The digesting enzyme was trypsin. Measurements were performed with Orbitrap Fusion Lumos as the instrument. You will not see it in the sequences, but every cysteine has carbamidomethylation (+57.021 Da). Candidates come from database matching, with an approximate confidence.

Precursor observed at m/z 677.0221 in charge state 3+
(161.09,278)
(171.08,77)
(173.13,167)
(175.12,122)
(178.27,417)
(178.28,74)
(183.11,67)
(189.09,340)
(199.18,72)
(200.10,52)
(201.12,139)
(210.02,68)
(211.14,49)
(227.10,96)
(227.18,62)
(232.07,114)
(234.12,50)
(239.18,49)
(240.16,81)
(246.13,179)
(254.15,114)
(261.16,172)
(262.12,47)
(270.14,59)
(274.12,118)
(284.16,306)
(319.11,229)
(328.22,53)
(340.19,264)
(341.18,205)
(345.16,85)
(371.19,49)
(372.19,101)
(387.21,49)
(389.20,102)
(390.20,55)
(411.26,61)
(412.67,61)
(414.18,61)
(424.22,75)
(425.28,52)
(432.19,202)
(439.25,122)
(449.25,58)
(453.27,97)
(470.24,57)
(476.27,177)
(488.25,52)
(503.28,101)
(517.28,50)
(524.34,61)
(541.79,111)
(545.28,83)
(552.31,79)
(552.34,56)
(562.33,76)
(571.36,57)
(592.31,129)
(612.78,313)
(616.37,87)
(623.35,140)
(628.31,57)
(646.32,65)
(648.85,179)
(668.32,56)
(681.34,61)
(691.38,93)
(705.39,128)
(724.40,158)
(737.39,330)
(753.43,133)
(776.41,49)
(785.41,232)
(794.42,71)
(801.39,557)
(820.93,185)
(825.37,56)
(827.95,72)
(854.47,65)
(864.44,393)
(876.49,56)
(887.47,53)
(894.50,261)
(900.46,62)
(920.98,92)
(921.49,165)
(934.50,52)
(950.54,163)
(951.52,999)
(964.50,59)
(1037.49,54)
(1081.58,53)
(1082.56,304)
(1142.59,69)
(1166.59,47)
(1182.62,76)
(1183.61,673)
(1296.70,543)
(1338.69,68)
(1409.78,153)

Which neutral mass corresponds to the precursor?
The calculation (m/z − 1.00728) × 3 returns 2028.044 Da.

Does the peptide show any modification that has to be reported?
Yes - deamidation on Q16.

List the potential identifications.
TSLSACIITMPTHLIQ(deam)NK
Est. probability: 90%
Runners-up: TSLSACIITMPTHLIQN(deam)K, 5%
The peaks do not settle the modification site.

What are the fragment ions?
- 951.52: y8
- 1183.61: y10
- 1296.70: y11
- 864.44: y15++
- 189.09: b2
- 284.16: b3-H2O
- 1082.56: y9
- 161.09: a2
- 785.41: y13++
- 319.11: internal SAC
- 432.19: internal LSAC
- 820.93: y14++
- 648.85: y11++
- 246.13: internal CI-CO
- 476.27: y8++
- 261.16: y2
- 173.13: internal SL-CO
- 921.49: y16++ M+1
- 1409.78: y12
- 201.12: internal SL
- 753.43: y6
- 592.31: y10++
- 705.39: y12++
- 274.12: internal CI
- 232.07: internal AC
- 541.79: y9++
- 389.20: b4
- 503.28: y4
- 372.19: y3-H2O
- 691.38: internal PTHLIQ(deam)
- 920.98: y16++
- 616.37: y5
- 345.16: internal ACI
- 171.08: b2-H2O
- 562.33: internal PTHLI
- 199.18: internal II-CO
- 183.11: internal SL-H2O
- 854.47: y7
- 227.18: internal II
- 964.50: y17++
- 449.25: internal PTHL
- 390.20: y3
- 328.22: internal IIT
- 934.50: y8-NH3
- 488.25: internal CIIT
- 371.19: b4-H2O
- 776.41: y13-H2O++
- 387.21: internal CII
- 1166.59: y10-NH3

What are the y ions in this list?
y2, y3, y4, y5, y6, y7, y8, y9, y10, y11, y12, y13, y14, y15, y16 and y17.